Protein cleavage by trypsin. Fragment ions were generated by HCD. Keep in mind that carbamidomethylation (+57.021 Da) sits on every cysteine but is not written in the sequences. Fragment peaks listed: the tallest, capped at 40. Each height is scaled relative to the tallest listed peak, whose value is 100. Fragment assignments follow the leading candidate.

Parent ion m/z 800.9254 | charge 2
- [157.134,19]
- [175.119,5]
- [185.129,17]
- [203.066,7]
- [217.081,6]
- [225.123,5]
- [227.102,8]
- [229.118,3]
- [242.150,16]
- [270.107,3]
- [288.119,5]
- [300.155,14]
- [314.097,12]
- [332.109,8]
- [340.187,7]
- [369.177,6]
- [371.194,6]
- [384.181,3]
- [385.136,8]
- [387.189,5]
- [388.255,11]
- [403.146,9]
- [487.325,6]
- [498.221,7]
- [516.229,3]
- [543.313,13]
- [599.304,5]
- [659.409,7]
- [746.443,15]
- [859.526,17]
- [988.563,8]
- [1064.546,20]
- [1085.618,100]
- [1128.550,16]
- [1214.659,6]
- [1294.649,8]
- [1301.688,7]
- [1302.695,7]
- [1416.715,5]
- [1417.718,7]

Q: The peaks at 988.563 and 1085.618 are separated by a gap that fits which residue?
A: Here the gap is 97.055, a match for proline (P) with its residue mass of 97.053.

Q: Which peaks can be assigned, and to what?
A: y11 = 1085.62 | a2 = 157.13 | b2 = 185.13 | y9 = 859.53 | AVA internal = 242.15 | y8 = 746.44 | b3 = 300.16 | y11^2 = 543.31 | DSE-H2O internal = 314.10 | y4 = 388.26 | EP internal = 227.10 | DSE internal = 332.11 | y10 = 988.56 | y14 iso1 = 1417.72 | PEL internal = 340.19 | b5-H2O = 498.22 | DS internal = 203.07 | y7 = 659.41 | y13 iso1 = 1302.70 | y13 = 1301.69 | b4-H2O = 369.18 | y12 = 1214.66 | y5 = 487.33 | SE internal = 217.08 | b4 = 387.19 | PELSTA internal = 599.30 | y14 = 1416.72 | b5 = 516.23 | LD internal = 229.12

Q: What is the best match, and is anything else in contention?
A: ALDSEPELSTAVAGLK
ID confidence: firm

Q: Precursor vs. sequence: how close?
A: Since the calculated m/z is 800.9251, the error works out to +0.4 ppm.

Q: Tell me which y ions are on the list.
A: y4, y5, y7, y8, y9, y10, y11, y12, y13 and y14.

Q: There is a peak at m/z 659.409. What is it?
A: The peak at m/z 659.409 comes from y7, that is, the last 7 residues (TAVAGLK), charge 1+.

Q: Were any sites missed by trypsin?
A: Missed sites: 0.